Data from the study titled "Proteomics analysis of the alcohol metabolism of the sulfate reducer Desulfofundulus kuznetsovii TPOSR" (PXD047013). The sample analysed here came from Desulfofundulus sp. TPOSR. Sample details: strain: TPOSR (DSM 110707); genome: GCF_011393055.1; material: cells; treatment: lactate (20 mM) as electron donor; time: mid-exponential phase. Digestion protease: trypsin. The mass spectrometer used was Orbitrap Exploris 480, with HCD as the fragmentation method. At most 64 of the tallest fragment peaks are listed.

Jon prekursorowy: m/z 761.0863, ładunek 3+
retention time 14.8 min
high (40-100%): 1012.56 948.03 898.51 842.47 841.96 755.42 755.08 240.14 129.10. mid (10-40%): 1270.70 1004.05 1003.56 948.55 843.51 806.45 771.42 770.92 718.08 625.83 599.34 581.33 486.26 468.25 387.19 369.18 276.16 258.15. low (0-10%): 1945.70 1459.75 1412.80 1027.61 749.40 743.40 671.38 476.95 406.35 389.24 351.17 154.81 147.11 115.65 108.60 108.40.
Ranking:
* EKEVLAAQAANEGKPEKVIEK	99%
PTMs: none
Monoisotopic mass: 2280.2325 Da
Precursor error: +2.0 ppm
Cleavages seen: 13 of 20
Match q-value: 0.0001
From protein: Elongation factor Ts (tsf, A0A1M6B2X9)
Protein positions: 123-143
Precursor neutral mass: 2280.237 Da
Peak identities:
- 147.11: y1
- 276.16: y2
- 389.24: y3
- 1027.61: y9
- 1270.70: y11
- 671.38: y12(2+)
- 770.92: y14(2+)
- 806.45: y15(2+)
- 841.96: y16(2+)
- 898.51: y17(2+)
- 948.03: y18(2+)
- 1012.56: y19(2+)
- 718.08: y20(3+)
- 258.15: b2
- 387.19: b3
- 486.26: b4
- 599.34: b5
- 1003.56: b19(2+)
- 129.10: y1-18
- 1004.05: y19-17(2+)
- 240.14: b2-18
- 369.18: b3-18
- 468.25: b4-18
- 581.33: b5-18
- 755.08: precursor-18(3+)
- 755.42: precursor-17(3+)
- 771.42: y14(2+) iso1
- 842.47: y16(2+) iso1